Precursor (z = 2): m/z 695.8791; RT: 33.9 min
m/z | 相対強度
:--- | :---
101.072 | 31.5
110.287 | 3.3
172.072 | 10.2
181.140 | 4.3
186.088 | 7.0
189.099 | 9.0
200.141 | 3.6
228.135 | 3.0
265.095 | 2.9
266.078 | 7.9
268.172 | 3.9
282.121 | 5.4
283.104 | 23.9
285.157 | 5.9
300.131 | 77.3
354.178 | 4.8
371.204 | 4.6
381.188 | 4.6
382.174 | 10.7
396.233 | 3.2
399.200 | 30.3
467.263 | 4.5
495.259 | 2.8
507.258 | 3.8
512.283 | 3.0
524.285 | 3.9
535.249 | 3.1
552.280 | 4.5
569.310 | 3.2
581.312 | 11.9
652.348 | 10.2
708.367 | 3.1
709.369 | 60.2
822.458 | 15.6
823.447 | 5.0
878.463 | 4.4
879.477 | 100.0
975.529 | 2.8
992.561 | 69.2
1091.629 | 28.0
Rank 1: NGQVIGIGAGQQSR[Label:13C(6)] (prob. 99%)
Molecular formula: C50[13C]6H97N21O20
Calculated mass: 1389.7420 Da
Cleavages seen: 12 of 13
Protein match: Bifunctional purine biosynthesis protein ATIC (ATIC, P31939)
Location: 438-451
Species: Homo sapiens
Precursor neutral mass: 1389.744 Da
Residues the ladder does not order: N1-G2
Explained peaks:
ion	m/z
Imm-Q	101.072
b2	172.072
y1	181.140
int GQ	186.088
int QV-CO	200.141
int QV	228.135
y2	268.172
b3-H2O	282.121
b3-NH3	283.104
int GQV	285.157
b3	300.131
a4	371.204
b4-H2O	381.188
b4-NH3	382.174
y3	396.233
b4	399.200
b5-NH3	495.259
y4-NH3	507.258
b5	512.283
y4	524.285
b6-NH3	552.280
b6	569.310
y5	581.312
y6	652.348
y7	709.369
y8	822.458
y9	879.477
y10-NH3	975.529
y10	992.561
y11	1091.629

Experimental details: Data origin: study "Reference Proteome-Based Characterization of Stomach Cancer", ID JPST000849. The sample analysed here came from Homo sapiens. The sample: strain: MKN-74; material: cells; health: stomach cancer; fraction: fraction 7. Digested with trypsin. Run on Q Exactive, fragmented with HCD.